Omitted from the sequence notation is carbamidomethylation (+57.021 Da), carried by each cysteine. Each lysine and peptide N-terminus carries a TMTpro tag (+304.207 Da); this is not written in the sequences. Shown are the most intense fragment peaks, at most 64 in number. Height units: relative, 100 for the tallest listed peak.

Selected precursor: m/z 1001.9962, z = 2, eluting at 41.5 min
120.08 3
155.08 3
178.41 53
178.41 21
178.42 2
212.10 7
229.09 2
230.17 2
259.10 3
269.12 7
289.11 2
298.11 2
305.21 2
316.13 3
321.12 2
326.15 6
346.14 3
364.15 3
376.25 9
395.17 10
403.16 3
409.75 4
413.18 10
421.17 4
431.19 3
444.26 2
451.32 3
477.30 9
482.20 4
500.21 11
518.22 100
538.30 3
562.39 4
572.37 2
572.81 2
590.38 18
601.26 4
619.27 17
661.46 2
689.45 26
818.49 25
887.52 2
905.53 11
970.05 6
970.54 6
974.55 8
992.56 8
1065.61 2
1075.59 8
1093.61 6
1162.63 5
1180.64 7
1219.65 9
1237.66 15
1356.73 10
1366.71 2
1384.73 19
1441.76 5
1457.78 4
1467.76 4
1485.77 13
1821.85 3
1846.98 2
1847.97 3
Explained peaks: 364.15 y5, 421.17 y6 +G, 518.22 y7 +P, 619.27 y8 +T, 376.25 b1 +A, 477.30 b2 +T, 590.38 b3 +L, 689.45 b4 +V, 818.49 b5 +E, 905.53 b6 +S, 992.56 b7 +S, 1093.61 b8 +T, 1180.64 b9 +S, 1237.66 b10 +G, 1384.73 b11 +F, 1485.77 b12 +T, 289.11 y4-H2O, 346.14 y5-H2O, 403.16 y6-H2O, 500.21 y7-H2O, 601.26 y8-H2O, 572.37 b3-H2O, 887.52 b6-H2O, 974.55 b7-H2O, 1075.59 b8-H2O, 1162.63 b9-H2O, 1219.65 b10-H2O, 1366.71 b11-H2O, 1467.76 b12-H2O, 562.39 a3, 661.46 a4, 1065.61 a8, 1356.73 a11, 1457.78 a12, 155.08 PG internal, 212.10 PGG internal, 229.09 GGGG internal, 259.10 GGGS internal, 269.12 PGGG internal, 326.15 PGGGG internal, 413.18 PGGGGS internal, 120.08 immonium F, 305.21 cleaved tag
Top hit: ATLVESSTSGFTPGGGGSS
Est. probability: 99%
Alternative assignments: none
Formula: C78[13C]7H136N20[15N]2O33
Theoretical neutral mass: 2001.9816 Da
Intensity explained: 75%
Cleavages seen: 14 of 18
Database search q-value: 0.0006
Precursor neutral mass: 2001.978 Da
Order not fixed by the main ion series: G15-S19

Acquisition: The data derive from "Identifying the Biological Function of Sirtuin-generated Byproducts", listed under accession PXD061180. The sample was taken from Homo sapiens. The digest was prepared with trypsin. The mass spectrometer used was Orbitrap Fusion Lumos, with HCD as the fragmentation method.